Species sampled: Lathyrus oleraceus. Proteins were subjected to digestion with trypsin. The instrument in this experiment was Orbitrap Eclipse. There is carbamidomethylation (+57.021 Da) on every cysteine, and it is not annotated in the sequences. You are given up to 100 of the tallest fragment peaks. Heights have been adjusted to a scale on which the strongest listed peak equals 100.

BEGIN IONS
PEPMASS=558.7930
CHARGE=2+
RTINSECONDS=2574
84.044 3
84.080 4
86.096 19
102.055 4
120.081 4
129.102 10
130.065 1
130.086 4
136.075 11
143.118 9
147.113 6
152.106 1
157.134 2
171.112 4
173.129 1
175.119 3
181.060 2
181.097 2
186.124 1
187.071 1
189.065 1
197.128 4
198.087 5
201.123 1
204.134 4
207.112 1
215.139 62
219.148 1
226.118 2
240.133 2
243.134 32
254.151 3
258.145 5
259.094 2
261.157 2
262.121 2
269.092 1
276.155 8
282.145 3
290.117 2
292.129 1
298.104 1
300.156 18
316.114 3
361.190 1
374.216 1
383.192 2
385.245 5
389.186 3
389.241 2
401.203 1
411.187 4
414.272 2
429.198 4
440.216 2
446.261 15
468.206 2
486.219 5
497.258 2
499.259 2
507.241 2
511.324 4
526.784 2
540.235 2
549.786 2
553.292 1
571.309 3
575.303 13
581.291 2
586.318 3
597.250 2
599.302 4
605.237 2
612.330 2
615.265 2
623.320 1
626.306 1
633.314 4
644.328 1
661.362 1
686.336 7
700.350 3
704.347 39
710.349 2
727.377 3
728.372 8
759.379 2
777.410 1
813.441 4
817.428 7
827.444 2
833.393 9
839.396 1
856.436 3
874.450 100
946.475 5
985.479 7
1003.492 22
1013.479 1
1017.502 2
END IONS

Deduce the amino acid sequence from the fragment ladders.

Neutral precursor mass: 1115.571 Da, from m/z 558.7930 at charge 2+.

The y series goes from the C-terminus, and its starting value is water plus a proton (19.018):
y1 147.113: +128.095 = K
y2 276.155: +129.042 = E
y3 389.241: +113.086 = L/I
y4 446.261: +57.020 = G
y5 575.303: +129.042 = E
y6 704.347: +129.044 = E
y7 817.428: +113.081 = L/I
y8 874.450: +57.022 = G
y9 1003.492: +129.042 = E
Mass difference, last y ion to MH+: 113.09 = L/I

With a proton (1.007) as the starting point, the b ladder from the N-terminus reads:
b2 243.134: +242.127 = maybe E + L/I, or K + N; order not shown
b3 300.156: +57.022 = G

Peptide match LEGIEEGIEK; calc. mass 1115.571 Da. The ladders do not distinguish L from I.

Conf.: 99%
Fragment ions: y1 = 147.113 | y2 = 276.155 | y3 = 389.241 | y4 = 446.261 | y5 = 575.303 | y6 = 704.347 | y7 = 817.428 | y8 = 874.450 | y9 = 1003.492 | b2 = 243.134 | b3 = 300.156 | y1-H2O = 129.102 | y1-NH3 = 130.086 | y2-H2O = 258.145 | y6-H2O = 686.336 | y8-H2O = 856.436 | y9-H2O = 985.479 | b3-H2O = 282.145 | a2 = 215.139 | parent-H2O++ = 549.786 | int. GI-CO = 143.118 | int. GI = 171.112 | int. EG = 187.071 | int. EE = 259.094 | int. EEG-H2O = 298.104 | int. EEG = 316.114 | int. EGIE = 429.198 | imm(E-H2O) = 84.044 | imm(K-NH3) = 84.080 | imm(L/I) = 86.096 | imm(E) = 102.055